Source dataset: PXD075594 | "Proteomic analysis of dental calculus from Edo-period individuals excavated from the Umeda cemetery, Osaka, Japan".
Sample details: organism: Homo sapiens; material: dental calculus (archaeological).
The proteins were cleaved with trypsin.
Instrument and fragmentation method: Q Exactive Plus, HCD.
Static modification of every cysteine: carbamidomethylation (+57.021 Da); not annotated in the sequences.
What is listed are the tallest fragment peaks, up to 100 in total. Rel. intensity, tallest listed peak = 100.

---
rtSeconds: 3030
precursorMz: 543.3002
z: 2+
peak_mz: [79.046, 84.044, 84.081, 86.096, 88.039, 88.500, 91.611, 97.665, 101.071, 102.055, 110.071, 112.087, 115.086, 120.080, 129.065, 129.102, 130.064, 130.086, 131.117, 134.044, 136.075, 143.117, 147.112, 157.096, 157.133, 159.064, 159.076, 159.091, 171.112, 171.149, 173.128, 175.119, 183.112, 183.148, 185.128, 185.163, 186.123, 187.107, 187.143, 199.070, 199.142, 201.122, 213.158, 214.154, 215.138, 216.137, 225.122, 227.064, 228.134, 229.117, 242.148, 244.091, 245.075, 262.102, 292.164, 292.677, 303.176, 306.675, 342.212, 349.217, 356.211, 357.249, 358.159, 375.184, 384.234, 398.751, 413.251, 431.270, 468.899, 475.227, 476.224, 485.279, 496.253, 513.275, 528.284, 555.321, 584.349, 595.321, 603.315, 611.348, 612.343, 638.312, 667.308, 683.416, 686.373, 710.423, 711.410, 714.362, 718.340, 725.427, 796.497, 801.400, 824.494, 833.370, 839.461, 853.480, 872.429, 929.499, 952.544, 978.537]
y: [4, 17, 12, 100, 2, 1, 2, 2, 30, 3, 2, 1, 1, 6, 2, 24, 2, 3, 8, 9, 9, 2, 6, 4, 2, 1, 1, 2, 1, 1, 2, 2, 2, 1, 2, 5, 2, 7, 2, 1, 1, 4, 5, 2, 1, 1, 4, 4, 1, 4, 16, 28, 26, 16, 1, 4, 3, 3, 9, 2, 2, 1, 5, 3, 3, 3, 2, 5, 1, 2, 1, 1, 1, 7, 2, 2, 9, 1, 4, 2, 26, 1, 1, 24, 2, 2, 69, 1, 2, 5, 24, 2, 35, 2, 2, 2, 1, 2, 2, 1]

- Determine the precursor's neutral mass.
  1084.586 Da; that is (m/z − 1.00728) times 2.

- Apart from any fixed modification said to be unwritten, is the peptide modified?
  No reportable modification.

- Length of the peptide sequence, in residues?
  10 residues in total.

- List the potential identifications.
  GVAREVVLQD
ID confidence: very strong
Other possibilities: none found

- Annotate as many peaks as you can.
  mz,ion
84.044,imm. E-H2O
86.096,imm. L/I
88.039,imm. D
101.071,imm. Q
102.055,imm. E
112.087,imm. R-NH3
129.102,a2
134.044,y1
143.117,internal VA-CO
157.096,b2
171.112,internal VA
171.149,internal VV-CO
185.163,internal VL-CO
199.142,internal VV
201.122,internal EV-CO
213.158,internal VL
214.154,internal LQ-CO
228.134,b3
229.117,internal EV
242.148,internal LQ
244.091,y2-H2O
245.075,y2-NH3
262.102,y2
306.675,b6^2
356.211,b7^2
358.159,y3-NH3
375.184,y3
384.234,b4
485.279,a5
496.253,b5-NH3
513.275,b5
584.349,a6
595.321,b6-NH3
612.343,b6
683.416,a7
711.410,b7
796.497,a8
824.494,b8
929.499,y8
952.544,b9

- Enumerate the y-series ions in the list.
  y1, y2, y3 and y8.